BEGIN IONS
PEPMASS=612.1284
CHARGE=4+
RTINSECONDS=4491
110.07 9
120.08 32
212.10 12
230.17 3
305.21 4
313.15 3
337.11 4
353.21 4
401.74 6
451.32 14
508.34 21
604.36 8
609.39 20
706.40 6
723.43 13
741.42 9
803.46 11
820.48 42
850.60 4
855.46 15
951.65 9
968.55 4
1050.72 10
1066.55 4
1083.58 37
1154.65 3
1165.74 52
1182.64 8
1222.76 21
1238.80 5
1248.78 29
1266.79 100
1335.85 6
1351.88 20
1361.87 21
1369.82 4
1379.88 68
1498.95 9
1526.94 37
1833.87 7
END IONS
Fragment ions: 451.32 is y(1) +K(+304.21), 508.34 is y(2) +G, 609.39 is y(3) +T, 723.43 is y(4) +N, 820.48 is y(5) +P, 850.60 is b(2) +(+304.21)-K(+304.21)L, 951.65 is b(3) +T, 1050.72 is b(4) +V, 1165.74 is b(5) +D, 1266.79 is b(6) +T, 1379.88 is b(7) +I, 1526.94 is b(8) +F, 706.40 is y(4)-17, 353.21 is y(4)-18(2+), 803.46 is y(5)-17, 401.74 is y(5)-18(2+), 1248.78 is b(6)-18, 1361.87 is b(7)-18, 1238.80 is a(6), 1351.88 is a(7), 1498.95 is a(8), 212.10 is int. PN, 313.15 is int. PNT, 120.08 is immonium F, 305.21 is intact tag
Possible identities:
#1 (+304.21)-K(+304.21)LTVDTIFVPNTGK(+304.21) 0.99
Modifications: a TMTpro tag on the N-terminus, a TMTpro tag on K1 and a TMTpro tag on K14 | Calculated monoisotopic mass: 2444.4824 Da | Precursor error: +0.8 ppm | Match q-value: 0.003 | Observed mass: 2444.484 Da

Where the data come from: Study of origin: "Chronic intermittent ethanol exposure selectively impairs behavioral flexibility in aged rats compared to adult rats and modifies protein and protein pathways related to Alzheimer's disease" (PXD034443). Sample species: Rattus norvegicus. Recorded for this sample: material: hippocampus; time: aged (70 weeks old at start); tmt mix: ethanol gavage and water gavage rats; fraction: 22. enzyme=trypsin. Mass spectrometer used: Q Exactive HF.